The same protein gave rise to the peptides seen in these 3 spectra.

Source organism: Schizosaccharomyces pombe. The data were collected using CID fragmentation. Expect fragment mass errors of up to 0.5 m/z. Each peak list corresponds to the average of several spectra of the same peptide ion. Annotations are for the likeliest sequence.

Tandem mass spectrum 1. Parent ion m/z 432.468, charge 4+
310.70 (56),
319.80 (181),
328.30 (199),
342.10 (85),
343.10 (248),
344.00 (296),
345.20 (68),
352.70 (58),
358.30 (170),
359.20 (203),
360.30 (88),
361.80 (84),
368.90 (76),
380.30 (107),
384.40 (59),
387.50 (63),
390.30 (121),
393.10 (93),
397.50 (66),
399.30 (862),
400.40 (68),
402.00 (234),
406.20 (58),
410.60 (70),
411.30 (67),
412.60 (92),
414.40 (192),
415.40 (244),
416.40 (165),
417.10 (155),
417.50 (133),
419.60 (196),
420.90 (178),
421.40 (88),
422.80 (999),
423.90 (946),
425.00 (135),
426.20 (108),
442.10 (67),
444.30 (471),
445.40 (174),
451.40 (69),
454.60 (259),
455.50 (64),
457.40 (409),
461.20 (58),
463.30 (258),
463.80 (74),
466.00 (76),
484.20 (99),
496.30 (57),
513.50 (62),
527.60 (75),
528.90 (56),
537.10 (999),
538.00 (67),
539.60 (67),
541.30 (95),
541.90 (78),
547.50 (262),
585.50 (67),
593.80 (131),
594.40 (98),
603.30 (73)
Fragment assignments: 537.10 is y9++; 399.30 is y7++; 444.30 is b4; 547.50 is y5; 463.30 is y8++; 402.00 is b7++; 359.20 is y3; 445.40 is b4 iso1; 541.30 is b5
Likeliest peptide: AKEDPNFQIHSTPSR, 99%

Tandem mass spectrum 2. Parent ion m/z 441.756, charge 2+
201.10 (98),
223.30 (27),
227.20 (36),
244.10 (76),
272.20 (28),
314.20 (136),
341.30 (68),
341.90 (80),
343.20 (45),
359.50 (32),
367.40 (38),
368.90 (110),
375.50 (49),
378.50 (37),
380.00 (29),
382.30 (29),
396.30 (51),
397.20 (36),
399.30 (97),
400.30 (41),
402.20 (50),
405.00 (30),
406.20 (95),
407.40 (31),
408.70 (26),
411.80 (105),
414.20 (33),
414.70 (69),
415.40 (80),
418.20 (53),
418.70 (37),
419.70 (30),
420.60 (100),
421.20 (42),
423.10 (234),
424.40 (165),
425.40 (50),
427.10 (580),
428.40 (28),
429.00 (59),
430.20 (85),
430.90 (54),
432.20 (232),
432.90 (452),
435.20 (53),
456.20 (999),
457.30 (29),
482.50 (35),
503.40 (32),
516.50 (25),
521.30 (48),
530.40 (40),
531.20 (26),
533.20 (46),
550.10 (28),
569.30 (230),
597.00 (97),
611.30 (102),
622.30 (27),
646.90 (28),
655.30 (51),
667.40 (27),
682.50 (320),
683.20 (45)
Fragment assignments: 456.20 is y4; 427.10 is b4; 432.90 is parent-H2O++; 682.50 is y6; 569.30 is y5; 314.20 is b3; 611.30 is b6; 201.10 is b2; 406.20 is y7++; 457.30 is y4 iso1; 272.20 is y2
Likeliest peptide: AEILPSPR, 99%

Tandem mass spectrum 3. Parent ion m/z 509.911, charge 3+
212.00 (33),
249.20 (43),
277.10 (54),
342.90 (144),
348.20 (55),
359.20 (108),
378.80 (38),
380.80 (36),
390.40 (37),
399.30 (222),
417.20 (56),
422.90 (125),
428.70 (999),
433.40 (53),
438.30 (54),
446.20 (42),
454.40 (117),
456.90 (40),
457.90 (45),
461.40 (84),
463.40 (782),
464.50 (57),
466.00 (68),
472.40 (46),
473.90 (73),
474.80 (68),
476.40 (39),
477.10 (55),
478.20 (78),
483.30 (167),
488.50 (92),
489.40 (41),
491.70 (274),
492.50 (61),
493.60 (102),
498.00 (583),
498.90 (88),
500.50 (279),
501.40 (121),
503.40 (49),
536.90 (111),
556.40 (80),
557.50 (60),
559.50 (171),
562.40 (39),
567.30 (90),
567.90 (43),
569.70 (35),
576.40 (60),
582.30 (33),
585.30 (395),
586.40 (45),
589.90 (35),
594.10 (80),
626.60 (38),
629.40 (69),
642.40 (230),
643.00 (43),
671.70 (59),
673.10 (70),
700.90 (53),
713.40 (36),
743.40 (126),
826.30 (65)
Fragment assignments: 428.70 is y11+++; 463.40 is y8++; 585.30 is b10++; 491.70 is b8++; 642.40 is y11++; 399.30 is y7++; 342.90 is y6++; 422.90 is b7++; 454.40 is y8-H2O++; 536.90 is y9++; 359.20 is y3
Likeliest peptide: EDPNFQIHSTPSR, 99%

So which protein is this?
Uncharacterized FAD-binding protein C12C2.03c (SPBC12C2.03c, Q09744).

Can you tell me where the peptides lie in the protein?
AEILPSPR (11-18), AKEDPNFQIHSTPSR (109-123), EDPNFQIHSTPSR (111-123).

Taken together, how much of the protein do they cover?
The peptides include 23 of the 571 residues of the protein (4%).